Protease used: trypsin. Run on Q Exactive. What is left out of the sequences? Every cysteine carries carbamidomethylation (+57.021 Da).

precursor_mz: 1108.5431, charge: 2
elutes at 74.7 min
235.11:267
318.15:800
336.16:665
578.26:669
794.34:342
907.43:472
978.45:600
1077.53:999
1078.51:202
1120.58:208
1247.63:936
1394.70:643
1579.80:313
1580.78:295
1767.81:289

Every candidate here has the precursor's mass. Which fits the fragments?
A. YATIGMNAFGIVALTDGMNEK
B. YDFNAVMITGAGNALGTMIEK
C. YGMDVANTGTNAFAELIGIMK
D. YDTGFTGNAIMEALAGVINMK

Answer: A, YATIGMNAFGIVALTDGMNEK. Matching the b and y ions to the spectrum gives 10 for A, 0 for B, 1 for C and 0 for D.

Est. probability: 99%
Identified fragments: 578.26 = y5, 794.34 = y7 +TD, 907.43 = y8 +L, 978.45 = y9 +A, 1077.53 = y10 +V, 1247.63 = y12 +GI, 1394.70 = y13 +F, 1579.80 = y15 +NA, 235.11 = b2 +YA, 336.16 = b3 +T, 318.15 = b3-H2O